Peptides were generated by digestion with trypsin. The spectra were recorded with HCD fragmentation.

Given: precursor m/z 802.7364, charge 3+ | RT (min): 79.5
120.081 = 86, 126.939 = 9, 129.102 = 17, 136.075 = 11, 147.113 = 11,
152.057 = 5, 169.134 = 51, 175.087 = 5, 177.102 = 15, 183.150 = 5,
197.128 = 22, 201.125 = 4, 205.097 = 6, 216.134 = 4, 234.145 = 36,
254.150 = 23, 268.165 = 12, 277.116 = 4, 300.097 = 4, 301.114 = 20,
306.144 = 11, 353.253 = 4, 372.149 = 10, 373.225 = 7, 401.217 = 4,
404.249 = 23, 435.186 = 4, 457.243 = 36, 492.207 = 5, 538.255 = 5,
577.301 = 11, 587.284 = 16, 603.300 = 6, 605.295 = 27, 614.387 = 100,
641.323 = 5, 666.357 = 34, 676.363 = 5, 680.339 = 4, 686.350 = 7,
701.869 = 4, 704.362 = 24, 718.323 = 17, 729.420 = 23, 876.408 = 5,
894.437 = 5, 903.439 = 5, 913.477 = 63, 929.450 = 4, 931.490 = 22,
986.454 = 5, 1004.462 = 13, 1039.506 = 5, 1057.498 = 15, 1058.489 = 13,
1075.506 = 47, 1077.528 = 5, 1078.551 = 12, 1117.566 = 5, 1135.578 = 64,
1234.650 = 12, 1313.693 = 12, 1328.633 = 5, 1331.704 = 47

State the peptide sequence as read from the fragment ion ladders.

Neutral mass 2405.187 Da (precursor m/z 802.7364, 3+).

y ladder (C-terminus first), start = water + proton (19.018):
y1 147.113: +128.095 = K
y2 234.145: +87.032 = S
y4 404.249: +170.104 = a gap that may be A + V, or G + L/I (this step gives no order)
y6 614.387: +210.138 = a gap that may be L/I + P (this step gives no order)
y7 729.420: +115.033 = D
y(n) 931.490: +202.070 = a gap that may be A + M, or D + S (this step gives no order)
y(n) 1078.551: +147.061 = F
y(n) 1135.578: +57.027 = G
y(n) 1234.650: +99.072 = V
y(n) 1331.704: +97.054 = P
Gap between the last y ion and the whole peptide (MH+): 1074.49 = a gap, left open

From the N-terminus, the b series, with one proton (1.007) as its origin:
b(n) 306.144: +305.137 = a gap, left open
b(n) 435.186: +129.042 = E
b(n) 492.207: +57.021 = G
b(n) 605.295: +113.088 = L/I
b(n) 704.362: +99.067 = V
b(n) 876.408: +172.046 = a gap that may be D + G (this step gives no order)
b(n) 1004.462: +128.054 = Q
b(n) 1075.506: +71.044 = A
b(n) 1328.633: +253.127 = a gap, left open

Combined: [305.137 Da]EGLV[172.046 Da]QAPVGF[202.070 Da]D[210.138 Da][170.104 Da]SK. These steps give only the mass of each gap. L is written for L/I.

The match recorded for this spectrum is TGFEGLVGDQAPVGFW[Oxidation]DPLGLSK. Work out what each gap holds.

- TGF: calculated 305.138, observed 305.137
- GD: calculated 172.048, observed 172.046
- W[Oxidation]: calculated 202.074, observed 202.070
- PL: calculated 210.137, observed 210.138
- GL: calculated 170.106, observed 170.104
The peptide's calculated mass is 2405.190 Da.

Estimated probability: 90%
Ions assigned: immonium F (120.081); y1-H2O (129.102); y1 (147.113); PV-CO internal (169.134); GF-CO internal (177.102); PV internal (197.128); LS internal (201.125); GF internal (205.097); y2-H2O (216.134); y2 (234.145); PVG internal (254.150); APV internal (268.165); FE internal (277.116); GDQ internal (301.114); b3 (306.144); GDQA internal (372.149); PVGF internal (401.217); y4 (404.249); b4 (435.186); y8-H2O++ (457.243); b5 (492.207); a6 (577.301); b6-H2O (587.284); b6 (605.295); y6 (614.387); y12++ (666.357); a7 (676.363); b7-H2O (686.350); y13++ (701.869); b7 (704.362); PVGFW[Oxidation]D internal (718.323); y7 (729.420); b9 (876.408); y8-H2O (913.477); y8 (931.490); b10-H2O (986.454); b10 (1004.462); b11-H2O (1057.498); b11-NH3 (1058.489); b11 (1075.506); y9 (1078.551); y10-H2O (1117.566); y10 (1135.578); y11 (1234.650); y12-H2O (1313.693); b14 (1328.633); y12 (1331.704)